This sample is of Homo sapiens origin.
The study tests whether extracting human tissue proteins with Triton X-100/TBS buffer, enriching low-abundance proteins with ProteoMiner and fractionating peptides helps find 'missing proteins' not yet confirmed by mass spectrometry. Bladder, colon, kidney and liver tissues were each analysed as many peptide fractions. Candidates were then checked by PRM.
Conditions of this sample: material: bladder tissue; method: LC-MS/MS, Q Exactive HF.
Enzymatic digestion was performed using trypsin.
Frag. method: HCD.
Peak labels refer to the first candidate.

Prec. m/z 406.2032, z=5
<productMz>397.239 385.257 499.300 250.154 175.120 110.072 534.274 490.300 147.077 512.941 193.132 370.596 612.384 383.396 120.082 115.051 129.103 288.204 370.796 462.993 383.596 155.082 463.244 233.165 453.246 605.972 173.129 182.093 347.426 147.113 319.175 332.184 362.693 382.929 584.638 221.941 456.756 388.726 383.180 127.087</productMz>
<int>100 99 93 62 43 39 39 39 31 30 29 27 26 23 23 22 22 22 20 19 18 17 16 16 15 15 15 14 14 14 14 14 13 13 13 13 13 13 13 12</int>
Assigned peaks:
- 175.120: y1
- 288.204: y2
- 385.257: y3
- 193.132: y3 2+
- 319.175: y5 2+
- 362.693: y6 2+
- 534.274: y13 3+
- 605.972: y16 3+
- 383.396: y17 5+
- 115.051: b2
- 110.072: Imm-H
- 383.596: y17 5+ iso1
Proposed peptide: GGPGGTPRPIEM(ox)HSHDPLR
Match probability: 0.90
PTMs: oxidation on M12
Formula: C85H135N29O27S
Explained intensity: 34%
Backbone bonds with an ion: 8 of 18
From protein: Conserved oligomeric Golgi complex subunit 6 (COG6, Q9Y2V7)
Location: 288-306